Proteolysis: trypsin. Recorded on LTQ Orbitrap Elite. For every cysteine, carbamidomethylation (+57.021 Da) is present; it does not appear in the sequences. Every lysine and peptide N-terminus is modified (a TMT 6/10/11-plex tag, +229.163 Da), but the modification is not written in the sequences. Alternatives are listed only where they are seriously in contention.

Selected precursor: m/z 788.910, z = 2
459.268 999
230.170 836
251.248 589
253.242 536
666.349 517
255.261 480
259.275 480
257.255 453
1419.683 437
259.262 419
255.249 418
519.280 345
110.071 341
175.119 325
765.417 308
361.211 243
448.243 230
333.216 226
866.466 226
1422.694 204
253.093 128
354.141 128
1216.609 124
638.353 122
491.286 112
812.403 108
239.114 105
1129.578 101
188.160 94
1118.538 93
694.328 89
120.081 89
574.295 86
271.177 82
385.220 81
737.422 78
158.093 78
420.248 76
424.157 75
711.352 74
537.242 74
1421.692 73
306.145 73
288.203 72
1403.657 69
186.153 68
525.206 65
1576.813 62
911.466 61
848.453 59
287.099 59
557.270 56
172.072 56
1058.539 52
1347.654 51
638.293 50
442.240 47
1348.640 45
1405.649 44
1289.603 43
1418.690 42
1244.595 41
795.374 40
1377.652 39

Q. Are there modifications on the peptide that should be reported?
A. No, nothing to report.

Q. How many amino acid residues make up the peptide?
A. The peptide is 12 residues long.

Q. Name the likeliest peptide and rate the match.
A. MSAFVTHDGNLR (confidence 0.99)

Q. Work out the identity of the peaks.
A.
459.268  y(4)
230.170  cleaved tag
666.349  b(4)
519.280  b(3)
110.071  immonium H
175.119  y(1)
765.417  b(5)
361.211  b(1)
448.243  b(2)
333.216  a(1)
866.466  b(6)
253.093  int. HD
354.141  int. THD
1216.609  y(11)
638.353  a(4)
491.286  a(3)
812.403  y(7)
239.114  int. TH
1129.578  y(10)
694.328  y(6)-NH3
120.081  immonium F
574.295  y(5)
271.177  y(2)-NH3
385.220  y(3)-NH3
737.422  a(5)
158.093  y(1)-NH3
420.248  a(2)
424.157  int. HDGN
711.352  y(6)
306.145  int. SAF
288.203  y(2)
1576.813  p
911.466  y(8)
848.453  b(6)-H2O
287.099  int. DGN
557.270  y(5)-NH3
172.072  int. GN
1058.539  y(9)
442.240  y(4)-NH3
795.374  y(7)-NH3